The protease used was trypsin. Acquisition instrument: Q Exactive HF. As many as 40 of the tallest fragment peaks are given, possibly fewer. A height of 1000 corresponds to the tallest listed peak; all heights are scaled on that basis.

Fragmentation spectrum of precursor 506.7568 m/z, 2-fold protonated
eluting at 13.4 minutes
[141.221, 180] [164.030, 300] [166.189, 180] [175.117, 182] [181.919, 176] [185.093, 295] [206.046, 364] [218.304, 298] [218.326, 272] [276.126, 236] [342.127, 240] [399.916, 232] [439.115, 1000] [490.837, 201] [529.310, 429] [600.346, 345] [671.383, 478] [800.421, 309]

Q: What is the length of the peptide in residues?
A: Residues: 9.

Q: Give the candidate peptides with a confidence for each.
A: DPEAAPERK
How sure: near certain, 99%

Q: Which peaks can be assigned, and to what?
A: 185.093 = a_2, 342.127 = b_3, 529.310 = y_4, 600.346 = y_5, 671.383 = y_6, 800.421 = y_7

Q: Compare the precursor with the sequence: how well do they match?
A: Calculated m/z 506.7565 implies an error of +0.5 ppm.

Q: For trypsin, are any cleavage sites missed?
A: 1 left uncut: after R8.

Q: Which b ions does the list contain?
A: b3.

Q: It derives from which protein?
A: Uncharacterized protein (CNMCM8927_000433, A0AAN5YUL4, Aspergillus lentulus), residues 254 to 262 (not unique: other genes encoding it, 1).